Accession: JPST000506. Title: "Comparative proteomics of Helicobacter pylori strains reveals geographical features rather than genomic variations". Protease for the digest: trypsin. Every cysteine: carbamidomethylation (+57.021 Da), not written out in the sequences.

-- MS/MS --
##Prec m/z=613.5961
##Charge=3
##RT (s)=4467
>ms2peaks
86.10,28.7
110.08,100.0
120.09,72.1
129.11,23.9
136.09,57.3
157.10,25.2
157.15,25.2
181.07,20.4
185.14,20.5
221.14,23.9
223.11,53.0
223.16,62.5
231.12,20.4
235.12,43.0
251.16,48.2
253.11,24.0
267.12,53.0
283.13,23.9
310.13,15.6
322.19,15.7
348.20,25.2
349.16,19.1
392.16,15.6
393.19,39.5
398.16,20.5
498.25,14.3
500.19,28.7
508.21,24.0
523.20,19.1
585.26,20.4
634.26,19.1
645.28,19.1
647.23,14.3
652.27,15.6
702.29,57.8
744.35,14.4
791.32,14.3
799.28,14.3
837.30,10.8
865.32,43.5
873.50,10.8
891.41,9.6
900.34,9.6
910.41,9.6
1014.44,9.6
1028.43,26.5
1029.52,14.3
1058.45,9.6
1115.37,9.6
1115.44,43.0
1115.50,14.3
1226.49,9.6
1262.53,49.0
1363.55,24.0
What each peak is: 393.19 -> y3; 508.21 -> y4; 645.28 -> y5; 702.29 -> y6; 1028.43 -> y8; 1115.44 -> y9; 1262.53 -> y10; 1363.55 -> y11; 157.10 -> y1-H2O
Sequence: VGGDFTFSYYGHDMSR
Confidence in the match: very high
Elemental formula: C82H111N21O26S | Error: -3.5 ppm | Share of listed intensity explained: 21% | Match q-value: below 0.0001